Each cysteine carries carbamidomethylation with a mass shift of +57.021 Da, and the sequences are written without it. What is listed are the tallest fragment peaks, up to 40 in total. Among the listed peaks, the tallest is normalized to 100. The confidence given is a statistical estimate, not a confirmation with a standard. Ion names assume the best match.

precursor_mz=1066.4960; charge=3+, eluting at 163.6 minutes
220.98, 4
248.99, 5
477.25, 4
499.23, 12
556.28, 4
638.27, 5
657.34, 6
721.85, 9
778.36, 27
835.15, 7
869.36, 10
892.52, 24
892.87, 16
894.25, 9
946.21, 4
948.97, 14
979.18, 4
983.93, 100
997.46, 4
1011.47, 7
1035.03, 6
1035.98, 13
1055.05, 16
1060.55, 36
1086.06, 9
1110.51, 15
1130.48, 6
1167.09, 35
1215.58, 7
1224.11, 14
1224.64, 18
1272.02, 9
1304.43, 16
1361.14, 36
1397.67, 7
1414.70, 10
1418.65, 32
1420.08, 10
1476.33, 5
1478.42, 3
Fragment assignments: 657.34 [y5], 869.36 [y7], 997.46 [y8], 499.23 [y8 2+], 1110.51 [y9], 721.85 [y12 2+], 778.36 [y13 2+], 835.15 [y14 2+], 892.52 [y15 2+], 948.97 [y16 2+], 1035.03 [y18 2+], 1167.09 [y20 2+], 1224.11 [y21 2+], 1304.43 [y22 2+], 1361.14 [y23 2+], 1418.65 [y24 2+], 946.21 [y24 3+], 983.93 [y25 3+], 248.99 [b2], 477.25 [b4], 1414.70 [b12], 1011.47 [b8-NH3], 1397.67 [b12-NH3], 220.98 [a2], 1060.55 [precursor-H2O 3+]
Sequence: TFLDNCNYTTAIDINPAYIKPN[Deamidated]GMMYR
Confidence in the match: 95%
Runners-up: -
Chemical formula: C141H213N35O44S3
Calculated mass: 3196.4668 Da
Protein: Adenylylsulfate reductase, alpha subunit (dsmv_0618, S7UU91)
Observed mass: 3196.466 Da

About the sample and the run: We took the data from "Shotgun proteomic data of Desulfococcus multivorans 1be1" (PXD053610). Origin (species): Desulfococcus multivorans DSM 2059. Sample details: strain: 1be1 (DSM 2059); material: cells; extract: whole-cell lysate, tryptic digest (soluble proteins, shotgun). For digestion, trypsin was used. MS/MS acquired on Bruker Daltonics amaZon series. Low-resolution MS/MS; allow 0.5 m/z on fragment masses.